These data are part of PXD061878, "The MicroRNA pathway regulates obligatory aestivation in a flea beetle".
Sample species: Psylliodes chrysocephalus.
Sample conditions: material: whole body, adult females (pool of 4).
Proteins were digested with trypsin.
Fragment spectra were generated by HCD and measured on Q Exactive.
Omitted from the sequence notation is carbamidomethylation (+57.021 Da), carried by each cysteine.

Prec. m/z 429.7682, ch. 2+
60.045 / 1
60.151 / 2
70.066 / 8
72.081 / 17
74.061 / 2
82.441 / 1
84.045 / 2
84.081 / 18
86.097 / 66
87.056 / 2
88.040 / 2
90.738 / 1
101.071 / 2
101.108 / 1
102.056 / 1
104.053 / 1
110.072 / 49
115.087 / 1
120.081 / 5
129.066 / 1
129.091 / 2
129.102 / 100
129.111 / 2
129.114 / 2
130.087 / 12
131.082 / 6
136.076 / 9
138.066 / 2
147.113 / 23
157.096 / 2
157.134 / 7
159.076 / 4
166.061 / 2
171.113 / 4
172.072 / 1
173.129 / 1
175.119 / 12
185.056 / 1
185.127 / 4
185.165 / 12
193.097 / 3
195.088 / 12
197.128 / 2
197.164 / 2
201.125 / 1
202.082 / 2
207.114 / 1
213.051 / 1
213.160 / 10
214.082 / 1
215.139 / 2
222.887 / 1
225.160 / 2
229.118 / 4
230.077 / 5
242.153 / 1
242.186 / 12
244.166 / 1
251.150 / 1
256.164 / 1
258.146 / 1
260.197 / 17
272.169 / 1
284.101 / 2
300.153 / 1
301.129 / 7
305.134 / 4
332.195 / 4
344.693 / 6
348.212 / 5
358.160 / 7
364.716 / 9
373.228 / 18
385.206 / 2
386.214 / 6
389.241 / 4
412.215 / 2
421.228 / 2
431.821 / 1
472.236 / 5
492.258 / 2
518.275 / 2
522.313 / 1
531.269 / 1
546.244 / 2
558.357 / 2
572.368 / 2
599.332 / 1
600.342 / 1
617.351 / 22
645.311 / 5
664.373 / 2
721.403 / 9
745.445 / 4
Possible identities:
1. LKVEEIK (85%)
2. anything else (15%)
Calculated monoisotopic mass: 857.5222 Da | Precursor error: -0.4 ppm | Share of listed intensity explained: 54% | Bonds covered: 5 of 6 | Stretches of unproven order: V3-E4
Peaks accounted for: {"V immonium": 72.081, "E-H2O immonium": 84.045, "K-NH3 immonium": 84.081, "L/I immonium": 86.097, "K immonium": 101.108, "E immonium": 102.056, "y1-H2O+": 129.102, "y1-NH3+": 130.087, "y1+": 147.113, "b2-NH3+": 225.160, "b2+": 242.186, "y2+": 260.197, "internal-VEE": 358.160, "y6-NH3++": 364.716, "y6++": 373.228, "y3+": 389.241, "y5+": 617.351, "y6+": 745.445}